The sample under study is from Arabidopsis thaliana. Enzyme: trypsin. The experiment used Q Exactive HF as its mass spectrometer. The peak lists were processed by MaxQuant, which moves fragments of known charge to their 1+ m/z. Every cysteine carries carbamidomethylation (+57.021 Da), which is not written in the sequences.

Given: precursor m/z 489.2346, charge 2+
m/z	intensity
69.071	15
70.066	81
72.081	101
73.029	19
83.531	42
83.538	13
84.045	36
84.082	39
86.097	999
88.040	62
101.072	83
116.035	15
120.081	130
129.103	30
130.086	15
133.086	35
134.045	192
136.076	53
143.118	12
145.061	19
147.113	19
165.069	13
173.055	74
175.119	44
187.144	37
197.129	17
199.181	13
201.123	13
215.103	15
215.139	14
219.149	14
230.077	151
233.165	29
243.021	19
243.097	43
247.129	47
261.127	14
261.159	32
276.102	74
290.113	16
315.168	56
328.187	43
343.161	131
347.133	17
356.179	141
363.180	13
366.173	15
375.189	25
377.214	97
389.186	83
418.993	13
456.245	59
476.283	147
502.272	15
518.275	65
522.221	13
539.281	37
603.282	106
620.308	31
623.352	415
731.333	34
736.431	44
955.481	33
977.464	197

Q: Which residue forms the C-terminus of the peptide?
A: Aspartate [D].

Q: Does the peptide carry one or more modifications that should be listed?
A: Yes. What should be reported: oxidation on M6.

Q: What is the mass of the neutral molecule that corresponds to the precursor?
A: Applying (m/z − 1.00728) × 2 yields 976.455 Da.

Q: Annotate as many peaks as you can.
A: 134.045 y1, 247.129 y2, 375.189 y3, 522.221 y4, 173.055 b2, 230.077 b3, 343.161 b4, 456.245 b5, 603.282 b6, 731.333 b7, 116.035 y1-18, 539.281 b6-64, 88.040 a1, 145.061 a2, 315.168 a4, 977.464 parent, 261.127 internal LM[+15.9949], 276.102 internal M[+15.9949]Q, 389.186 internal LM[+15.9949]Q, 502.272 internal LLM[+15.9949]Q, 84.045 imm(Q-17), 86.097 imm(L/I), 101.072 imm(Q)

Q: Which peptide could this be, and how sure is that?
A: DGGLLM[+15.9949]QLD (99%)

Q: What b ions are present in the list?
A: b2, b3, b4, b5, b6 and b7.

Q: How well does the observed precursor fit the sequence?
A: Calculated m/z: 489.2341; error: +1.1 ppm.

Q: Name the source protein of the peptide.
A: Acetyl-CoA carboxylase 1 (ACC1, Q38970), residues 636 to 644; it is shared, with other genes numbering 8.

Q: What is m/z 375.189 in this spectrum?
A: m/z 375.189 is due to y3, that is, the last 3 residues (QLD), charge 1+.